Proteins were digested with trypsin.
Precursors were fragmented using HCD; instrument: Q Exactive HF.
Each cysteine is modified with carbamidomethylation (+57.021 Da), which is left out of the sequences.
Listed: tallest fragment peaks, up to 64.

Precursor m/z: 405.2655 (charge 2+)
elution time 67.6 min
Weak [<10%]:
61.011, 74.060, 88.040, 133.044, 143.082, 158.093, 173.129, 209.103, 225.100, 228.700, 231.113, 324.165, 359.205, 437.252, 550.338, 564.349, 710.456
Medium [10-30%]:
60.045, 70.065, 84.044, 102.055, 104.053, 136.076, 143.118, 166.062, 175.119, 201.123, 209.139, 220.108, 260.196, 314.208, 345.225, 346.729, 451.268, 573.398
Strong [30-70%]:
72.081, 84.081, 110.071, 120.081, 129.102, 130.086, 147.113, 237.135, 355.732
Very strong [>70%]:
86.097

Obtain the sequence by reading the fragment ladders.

At charge 2+, a precursor m/z of 405.2655 gives a neutral mass of 808.516 Da.

y-ion ladder, read starting at the C-terminus, from H2O plus a proton (19.018):
y1 147.113: +128.095 = K
y2 260.196: +113.083 = L/I
y? 573.398: +313.202 = an open gap
y? 710.456: +137.058 = H
Going from the last y ion to the whole peptide (MH+): 99.07 = V

b ions in order from the N-terminus, measured from a proton (1.007):
b2 237.135: +236.128 = possibly H + V
b3 324.165: +87.030 = S
b4 437.252: +113.087 = L/I
b5 550.338: +113.086 = L/I
What is left from the last b ion to MH+ less water: 241.18 = possibly K + L/I

Peptide matched to the spectrum: VHSILIK, computed mass 808.517 Da. The steps do not tell L from I, so the letters chosen there are not shown by the ladders.

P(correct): 98%
Annotated peaks: 86.097 -> immonium L/I; 129.102 -> y1-H2O; 72.081 -> immonium V; 147.113 -> y1; 355.732 -> y6 2+; 84.081 -> immonium K-NH3; 130.086 -> y1-NH3; 110.071 -> immonium H; 237.135 -> b2; 260.196 -> y2; 573.398 -> y5; 60.045 -> immonium S; 314.208 -> int SIL; 451.268 -> int HSIL; 209.139 -> a2; 346.729 -> y6-H2O 2+; 201.123 -> int SI; 550.338 -> b5; 324.165 -> b3; 710.456 -> y6; 173.129 -> int SI-CO; 225.100 -> int HS; 437.252 -> b4